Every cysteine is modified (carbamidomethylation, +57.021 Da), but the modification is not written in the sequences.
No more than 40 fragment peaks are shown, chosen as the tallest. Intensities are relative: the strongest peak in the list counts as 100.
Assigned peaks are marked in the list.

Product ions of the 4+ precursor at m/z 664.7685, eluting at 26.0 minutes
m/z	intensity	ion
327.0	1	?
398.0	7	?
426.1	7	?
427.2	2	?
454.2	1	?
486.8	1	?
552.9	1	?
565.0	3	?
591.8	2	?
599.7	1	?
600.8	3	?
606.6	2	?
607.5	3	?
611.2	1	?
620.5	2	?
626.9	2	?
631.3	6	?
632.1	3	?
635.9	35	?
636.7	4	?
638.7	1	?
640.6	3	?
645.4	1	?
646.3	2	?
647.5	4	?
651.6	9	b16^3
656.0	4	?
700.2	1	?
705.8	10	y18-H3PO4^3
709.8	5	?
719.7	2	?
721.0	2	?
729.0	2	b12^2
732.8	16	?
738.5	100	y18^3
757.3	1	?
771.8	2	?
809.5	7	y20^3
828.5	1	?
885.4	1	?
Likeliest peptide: ETNVS[Phospho]KEDTDQEEKAS[Phospho]NEDVTK - 0.15 / ET[Phospho]NVSKEDTDQEEKASNEDVT[Phospho]K - 0.10 / ETNVS[Phospho]KEDTDQEEKASNEDVT[Phospho]K - 0.10 / ET[Phospho]NVSKEDTDQEEKAS[Phospho]NEDVTK - 0.10 / anything else - 0.55
These differ only in where the modification sits.
Measured neutral mass: 2655.045 Da

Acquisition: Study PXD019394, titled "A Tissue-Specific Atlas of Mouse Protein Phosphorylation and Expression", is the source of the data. Sample species: Mus musculus. Tissue protein extracts separated by SDS-PAGE (65 µg), gel slices digested in-gel with trypsin; phosphopeptides enriched by SCX fractionation and IMAC; LC-MS/MS on LTQ-Velos-Orbitrap. Sample conditions: run type: fraction series; material: testis; extract: phosphopeptides, SCX-IMAC enrichment; fraction: 9. Enzyme: trypsin. Ions fragmented via CID. Fragment masses are of low resolution, good to about 0.5 m/z.